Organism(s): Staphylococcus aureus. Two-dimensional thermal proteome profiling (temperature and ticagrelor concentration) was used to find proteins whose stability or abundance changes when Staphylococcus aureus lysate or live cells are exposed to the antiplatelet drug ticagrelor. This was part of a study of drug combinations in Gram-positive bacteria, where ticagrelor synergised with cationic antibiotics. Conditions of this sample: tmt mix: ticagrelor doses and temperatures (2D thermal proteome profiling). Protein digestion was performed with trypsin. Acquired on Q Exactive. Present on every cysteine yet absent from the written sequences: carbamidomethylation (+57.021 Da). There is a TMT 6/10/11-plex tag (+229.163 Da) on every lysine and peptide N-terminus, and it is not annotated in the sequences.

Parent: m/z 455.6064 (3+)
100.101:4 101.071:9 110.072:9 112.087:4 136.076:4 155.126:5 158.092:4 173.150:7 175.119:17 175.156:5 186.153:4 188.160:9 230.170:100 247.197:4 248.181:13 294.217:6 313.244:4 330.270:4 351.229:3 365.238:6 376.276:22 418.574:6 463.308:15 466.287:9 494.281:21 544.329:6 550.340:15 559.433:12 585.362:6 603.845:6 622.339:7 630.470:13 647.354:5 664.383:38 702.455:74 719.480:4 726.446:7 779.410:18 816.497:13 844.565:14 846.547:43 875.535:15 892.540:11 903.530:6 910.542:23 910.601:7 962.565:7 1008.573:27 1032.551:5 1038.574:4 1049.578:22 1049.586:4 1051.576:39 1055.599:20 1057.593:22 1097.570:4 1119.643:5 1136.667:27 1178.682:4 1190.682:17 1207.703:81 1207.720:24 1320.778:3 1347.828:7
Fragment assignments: 175.119 = y1 +R, 494.281 = b2 +TY, 622.339 = b3 +Q, 1190.682 = b6 +PNK, 158.092 = y1-NH3, 726.446 = y4-NH3, 466.287 = a2, 101.071 = immonium Q, 112.087 = immonium R-NH3, 136.076 = immonium Y, 230.170 = whole tag
Matches:
  TYQPNKR (confidence 75%)
Observed mass: 1363.797 Da